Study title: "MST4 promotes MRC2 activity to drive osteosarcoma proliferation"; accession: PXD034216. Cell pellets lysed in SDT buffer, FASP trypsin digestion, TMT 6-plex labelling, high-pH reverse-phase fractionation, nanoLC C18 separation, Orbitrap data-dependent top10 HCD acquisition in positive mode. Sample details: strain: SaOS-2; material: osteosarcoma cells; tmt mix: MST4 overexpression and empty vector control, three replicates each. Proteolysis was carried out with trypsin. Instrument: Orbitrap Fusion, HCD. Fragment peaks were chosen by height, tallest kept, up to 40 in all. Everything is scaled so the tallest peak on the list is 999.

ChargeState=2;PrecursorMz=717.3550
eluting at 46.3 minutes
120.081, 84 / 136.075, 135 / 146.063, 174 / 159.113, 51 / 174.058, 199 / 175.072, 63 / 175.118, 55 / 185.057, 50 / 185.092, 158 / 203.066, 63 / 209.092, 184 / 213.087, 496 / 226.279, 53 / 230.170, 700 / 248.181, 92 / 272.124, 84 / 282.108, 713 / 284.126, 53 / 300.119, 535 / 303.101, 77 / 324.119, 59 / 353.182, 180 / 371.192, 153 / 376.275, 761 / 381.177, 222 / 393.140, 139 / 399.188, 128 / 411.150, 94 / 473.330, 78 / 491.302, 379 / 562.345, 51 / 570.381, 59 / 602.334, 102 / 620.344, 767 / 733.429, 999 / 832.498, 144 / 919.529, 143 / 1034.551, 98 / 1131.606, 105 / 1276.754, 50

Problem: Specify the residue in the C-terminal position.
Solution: K, that is, lysine.

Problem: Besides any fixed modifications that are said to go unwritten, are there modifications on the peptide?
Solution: Yep: acetylation on the N-terminus and a TMT 6/10/11-plex tag on K10.

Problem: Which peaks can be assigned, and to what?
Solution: 733.429: y(4) | 620.344: y(3) | 376.275: y(1) | 282.108: int. PDS-18 | 230.170: intact tag | 300.119: int. PDS | 213.087: int. PD | 491.302: y(2) | 174.058: b(1) | 146.063: a(1) | 185.092: int. PD-28 | 832.498: y(5) | 919.529: y(6) | 399.188: int. PDSV | 1131.606: y(8) | 602.334: y(3)-18 | 1034.551: y(7) | 303.101: b(2) | 175.072: int. DS-28 | 203.066: int. DS | 185.057: int. DS-18

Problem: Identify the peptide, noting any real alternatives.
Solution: (ac)-MEPDSVIEDK(tmt) [confident]